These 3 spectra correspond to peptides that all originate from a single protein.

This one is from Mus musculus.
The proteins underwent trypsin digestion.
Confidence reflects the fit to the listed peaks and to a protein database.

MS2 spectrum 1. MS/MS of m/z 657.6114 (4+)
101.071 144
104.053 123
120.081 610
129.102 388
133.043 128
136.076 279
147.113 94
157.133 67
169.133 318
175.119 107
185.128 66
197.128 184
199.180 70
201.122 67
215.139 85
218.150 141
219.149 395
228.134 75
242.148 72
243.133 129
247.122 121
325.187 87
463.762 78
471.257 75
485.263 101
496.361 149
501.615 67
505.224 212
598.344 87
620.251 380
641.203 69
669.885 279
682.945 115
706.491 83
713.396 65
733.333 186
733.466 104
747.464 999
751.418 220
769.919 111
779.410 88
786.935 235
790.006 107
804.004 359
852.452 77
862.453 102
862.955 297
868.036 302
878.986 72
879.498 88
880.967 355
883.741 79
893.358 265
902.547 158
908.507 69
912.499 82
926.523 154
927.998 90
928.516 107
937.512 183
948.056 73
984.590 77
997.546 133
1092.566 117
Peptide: RLILPLIFRELELQC[Carbamidomethyl]LDGDDAK (99%)
Annotation: 101.071 (Imm-Q) | 120.081 (Imm-F) | 129.102 (y1-H2O) | 133.043 (Imm-C(cam)) | 147.113 (y1) | 201.122 (y2-NH3) | 218.150 (y2) | 485.263 (int ELEL) | 496.361 (b4) | 505.224 (y5) | 620.251 (y6) | 682.945 (b11(2+)) | 706.491 (b6) | 733.333 (y7) | 747.464 (b12(2+)) | 804.004 (b13(2+)) | 868.036 (b14(2+)) | 893.358 (y8) | 948.056 (b15(2+))

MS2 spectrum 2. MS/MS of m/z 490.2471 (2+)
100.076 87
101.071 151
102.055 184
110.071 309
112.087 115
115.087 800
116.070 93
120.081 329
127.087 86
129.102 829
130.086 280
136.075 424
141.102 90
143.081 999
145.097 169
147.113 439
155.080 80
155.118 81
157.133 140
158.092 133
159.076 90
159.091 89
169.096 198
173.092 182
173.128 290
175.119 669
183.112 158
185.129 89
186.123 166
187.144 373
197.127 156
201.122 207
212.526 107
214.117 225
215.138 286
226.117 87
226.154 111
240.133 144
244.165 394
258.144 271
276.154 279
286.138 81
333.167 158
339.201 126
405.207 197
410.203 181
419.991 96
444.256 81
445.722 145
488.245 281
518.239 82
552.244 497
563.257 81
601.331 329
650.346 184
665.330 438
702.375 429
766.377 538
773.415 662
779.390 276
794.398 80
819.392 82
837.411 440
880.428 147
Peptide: AAATLM[Oxidation]TER (99%)
Annotation: 102.055 (Imm-E) | 112.087 (Imm-R-NH3) | 115.087 (a2) | 143.081 (b2) | 158.092 (y1-NH3) | 175.119 (y1) | 186.123 (a3) | 214.117 (b3) | 333.167 (y5(2+)) | 405.207 (y3) | 410.203 (y7-H2O(2+)) | 445.722 (y8-H2O(2+)) | 488.245 (y4-CH4SO) | 552.244 (y4) | 601.331 (y5-CH4SO) | 665.330 (y5) | 702.375 (y6-CH4SO) | 766.377 (y6) | 773.415 (y7-CH4SO) | 819.392 (y7-H2O) | 837.411 (y7)

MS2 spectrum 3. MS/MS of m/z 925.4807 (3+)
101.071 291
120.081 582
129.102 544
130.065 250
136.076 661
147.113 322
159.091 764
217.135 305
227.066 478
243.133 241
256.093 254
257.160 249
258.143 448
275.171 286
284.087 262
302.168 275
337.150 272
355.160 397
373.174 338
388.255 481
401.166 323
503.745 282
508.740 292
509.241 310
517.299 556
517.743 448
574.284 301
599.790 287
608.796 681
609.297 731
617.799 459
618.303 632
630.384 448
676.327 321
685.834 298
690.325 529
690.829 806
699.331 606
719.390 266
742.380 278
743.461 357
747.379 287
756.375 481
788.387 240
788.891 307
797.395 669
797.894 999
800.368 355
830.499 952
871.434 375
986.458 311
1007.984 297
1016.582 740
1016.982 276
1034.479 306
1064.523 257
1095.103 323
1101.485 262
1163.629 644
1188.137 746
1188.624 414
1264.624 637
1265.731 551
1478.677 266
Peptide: EDGVWGRPHLSYLTFWSLLELQK (99%)
Annotation: 101.071 (Imm-Q) | 120.081 (Imm-F) | 129.102 (y1-H2O) | 136.076 (Imm-Y) | 147.113 (y1) | 159.091 (Imm-W) | 227.066 (b2-H2O) | 243.133 (int LE) | 257.160 (y2-H2O) | 258.143 (y2-NH3) | 275.171 (y2) | 284.087 (b3-H2O) | 373.174 (a4) | 388.255 (y3) | 401.166 (b4) | 508.740 (b9-H2O(2+)) | 509.241 (b9-H2O(2+)+i) | 517.299 (y4) | 517.743 (b9(2+)) | 574.284 (b10(2+)) | 608.796 (b11-H2O(2+)) | 609.297 (b11-H2O(2+)+i) | 617.799 (b11(2+)) | 618.303 (b11(2+)+i) | 630.384 (y5) | 690.325 (b12-H2O(2+)) | 690.829 (b12-H2O(2+)+i) | 699.331 (b12(2+)) | 743.461 (y6) | 797.395 (b14-H2O(2+)) | 797.894 (b14-H2O(2+)+i) | 800.368 (b7) | 830.499 (y7) | 1007.984 (b17-NH3(2+)) | 1016.582 (y8) | 1034.479 (b9) | 1064.523 (b18-NH3(2+))

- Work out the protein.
  Band 3 anion transport protein (Slc4a1, P04919).

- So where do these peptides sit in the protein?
  EDGVWGRPHLSYLTFWSLLELQK (104-126), AAATLMTER (297-305), RLILPLIFRELELQCLDGDDAK (889-910).

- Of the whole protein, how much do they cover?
  Of 929 residues, they cover 54 (6%).